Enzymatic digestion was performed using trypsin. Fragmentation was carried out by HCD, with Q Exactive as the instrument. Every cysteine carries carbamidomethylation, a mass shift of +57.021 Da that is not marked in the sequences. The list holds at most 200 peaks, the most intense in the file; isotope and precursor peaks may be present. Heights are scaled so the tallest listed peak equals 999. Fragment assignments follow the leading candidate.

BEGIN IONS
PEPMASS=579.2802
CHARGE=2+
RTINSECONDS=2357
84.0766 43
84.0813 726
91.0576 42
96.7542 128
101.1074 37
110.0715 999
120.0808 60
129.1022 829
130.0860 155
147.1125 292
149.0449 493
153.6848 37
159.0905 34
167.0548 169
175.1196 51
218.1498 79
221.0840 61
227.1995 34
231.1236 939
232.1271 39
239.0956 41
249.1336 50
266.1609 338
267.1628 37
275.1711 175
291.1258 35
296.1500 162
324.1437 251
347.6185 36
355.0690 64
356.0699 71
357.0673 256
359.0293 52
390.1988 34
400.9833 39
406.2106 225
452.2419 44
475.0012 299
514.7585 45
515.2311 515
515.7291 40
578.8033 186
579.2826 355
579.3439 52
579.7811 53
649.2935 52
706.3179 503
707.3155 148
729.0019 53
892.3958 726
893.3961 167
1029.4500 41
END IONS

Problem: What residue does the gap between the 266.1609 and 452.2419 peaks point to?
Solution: The interval measures 186.0810 and matches tryptophan (W), residue mass 186.0793.

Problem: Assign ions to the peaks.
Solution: 147.1125 is y1 +K | 218.1498 is y2 +A | 275.1711 is y3 +G | 406.2106 is y4 +M | 649.2935 is y7 +GGE | 706.3179 is y8 +G | 892.3958 is y9 +W | 1029.4500 is y10 +H | 515.2311 is y10 2+ | 266.1609 is b2 +KH | 452.2419 is b3 +W | 129.1022 is y1-H2O | 130.0860 is y1-NH3 | 249.1336 is b2-NH3 | 101.1074 is a1 | 579.2826 is precursor 2+ | 296.1500 is int(HW-CO) | 324.1437 is int(HW) | 84.0813 is Imm-K-NH3 | 110.0715 is Imm-H | 159.0905 is Imm-W | 267.1628 is b2 M+1 | 515.7291 is y10 2+ M+1 | 579.7811 is precursor 2+ M+1 | 707.3155 is y8 M+1 | 893.3961 is y9 M+1

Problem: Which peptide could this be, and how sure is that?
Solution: KHWGGGEMGAK [99%]

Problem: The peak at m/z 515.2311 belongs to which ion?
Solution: Peak at m/z 515.2311, assigned y10 2+: the last 10 residues (HWGGGEMGAK), charge 2+.

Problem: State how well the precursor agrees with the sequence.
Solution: The theoretical m/z is 579.2797, which gives an error of +0.9 ppm.

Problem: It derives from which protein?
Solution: 60S ribosomal protein L7a (TRIADDRAFT_37190, B3RP05, Trichoplax adhaerens), residues 234 to 244.

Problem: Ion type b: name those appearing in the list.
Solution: b2 and b3.